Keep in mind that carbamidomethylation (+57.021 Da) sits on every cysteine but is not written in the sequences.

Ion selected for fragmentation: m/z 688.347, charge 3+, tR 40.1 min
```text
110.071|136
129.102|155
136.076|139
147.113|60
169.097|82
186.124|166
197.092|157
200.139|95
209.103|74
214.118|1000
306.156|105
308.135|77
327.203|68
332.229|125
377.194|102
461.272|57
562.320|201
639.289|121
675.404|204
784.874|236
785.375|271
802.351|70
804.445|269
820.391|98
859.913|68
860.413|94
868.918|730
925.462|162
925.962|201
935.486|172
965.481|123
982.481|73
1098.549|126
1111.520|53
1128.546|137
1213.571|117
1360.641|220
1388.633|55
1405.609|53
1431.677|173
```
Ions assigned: 214.12 [b2], 868.92 [y15 2+], 785.38 [y13 2+ 13C], 804.45 [y7], 784.87 [y13 2+], 1360.64 [y11], 675.40 [y6], 562.32 [y5], 925.96 [y16 2+ 13C], 1431.68 [y12], 935.49 [y8], 186.12 [a2], 925.46 [y16 2+], 197.09 [b2-NH3], 129.10 [y1-H2O], 136.08 [imm Y], 1128.55 [b10], 110.07 [imm H], 1098.55 [y9], 332.23 [y3], 965.48 [b9], 639.29 [PAHAFD internal], 1213.57 [y10], 306.16 [PAH internal], 377.19 [PAHA internal], 820.39 [y14 2+], 860.41 [y15-NH3 2+], 169.10 [PA internal], 209.10 [AH internal], 982.48 [y17 2+], 859.91 [y15-H2O 2+], 327.20 [b3], 147.11 [y1], 461.27 [y4], 1388.63 [b12], 1111.52 [b10-NH3]
Rank 1: VNIPAHAFDYMELTEGKK
Certainty: 0.99
Modifications: none | Molecular formula: C93H143N23O28S | Backbone bonds with an ion: 16 of 17 | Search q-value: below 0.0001 | Order not shown by the fragments: G16-K17

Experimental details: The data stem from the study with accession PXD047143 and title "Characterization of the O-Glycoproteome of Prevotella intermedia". Organism(s): Prevotella intermedia ATCC 25611 = DSM 20706. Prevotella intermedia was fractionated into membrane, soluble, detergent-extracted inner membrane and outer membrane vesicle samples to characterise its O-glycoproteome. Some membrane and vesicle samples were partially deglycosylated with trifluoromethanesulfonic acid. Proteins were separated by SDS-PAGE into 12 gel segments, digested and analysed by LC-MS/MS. Sample conditions: strain: ATCC 25611. The proteins were cleaved with trypsin. Spectrometer: Orbitrap Fusion Lumos.